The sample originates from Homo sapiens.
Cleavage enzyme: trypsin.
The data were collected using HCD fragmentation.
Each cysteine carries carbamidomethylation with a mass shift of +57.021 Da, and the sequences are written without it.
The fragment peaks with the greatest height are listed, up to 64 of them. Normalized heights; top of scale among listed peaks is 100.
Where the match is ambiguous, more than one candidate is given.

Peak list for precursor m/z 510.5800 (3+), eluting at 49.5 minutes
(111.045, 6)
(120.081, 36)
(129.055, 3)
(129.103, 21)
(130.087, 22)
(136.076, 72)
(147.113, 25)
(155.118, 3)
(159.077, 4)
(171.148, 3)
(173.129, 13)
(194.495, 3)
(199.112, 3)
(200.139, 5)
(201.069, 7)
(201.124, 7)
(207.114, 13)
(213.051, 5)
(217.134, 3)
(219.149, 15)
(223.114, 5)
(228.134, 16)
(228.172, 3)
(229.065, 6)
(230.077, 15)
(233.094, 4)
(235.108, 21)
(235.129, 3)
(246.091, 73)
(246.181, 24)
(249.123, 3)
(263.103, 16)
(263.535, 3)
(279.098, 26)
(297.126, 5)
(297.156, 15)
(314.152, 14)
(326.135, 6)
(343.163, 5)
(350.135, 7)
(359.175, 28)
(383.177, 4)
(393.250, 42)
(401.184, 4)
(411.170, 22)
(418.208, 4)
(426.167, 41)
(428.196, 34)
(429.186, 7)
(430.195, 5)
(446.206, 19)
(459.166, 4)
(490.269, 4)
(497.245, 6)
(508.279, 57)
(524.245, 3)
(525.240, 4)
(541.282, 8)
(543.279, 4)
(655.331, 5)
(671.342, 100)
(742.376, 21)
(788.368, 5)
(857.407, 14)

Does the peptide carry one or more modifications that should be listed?
The answer is no.

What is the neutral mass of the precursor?
Take the m/z, subtract 1.00728, multiply what remains by 3, and you get 1528.718 Da.

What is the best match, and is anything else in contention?
MNLSLNDAYDFVK (highly likely)

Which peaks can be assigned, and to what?
- 120.081: imm F
- 129.103: y1-H2O+
- 130.087: y1-NH3+
- 136.076: imm Y
- 147.113: y1+
- 173.129: int. LS-CO
- 200.139: int. NL-CO
- 201.124: int. LS
- 207.114: int. AY-CO
- 228.134: int. NL
- 228.172: y2-H2O+
- 229.065: b2-NH3+
- 230.077: int. ND
- 235.108: int. AY
- 246.091: b2+
- 246.181: y2+
- 263.103: int. DF
- 279.098: int. YD
- 343.163: int. LND
- 350.135: int. DAY
- 359.175: b3+
- 393.250: y3+
- 426.167: int. YDF
- 428.196: b4-H2O+
- 429.186: b4-NH3+
- 430.195: int. SLND
- 446.206: b4+
- 490.269: y4-H2O+
- 508.279: y4+
- 541.282: b5-H2O+
- 655.331: b6-H2O+
- 671.342: y5+
- 742.376: y6+
- 788.368: b7+
- 857.407: y7+

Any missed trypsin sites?
No.

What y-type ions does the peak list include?
y1, y2, y3, y4, y5, y6 and y7.

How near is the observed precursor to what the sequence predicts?
The calculated value is m/z 510.5817, and the resulting error is -3.3 ppm.

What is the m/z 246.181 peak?
m/z: 246.181 | Ion: y2+ | Description: the last 2 residues (VK), charge 1+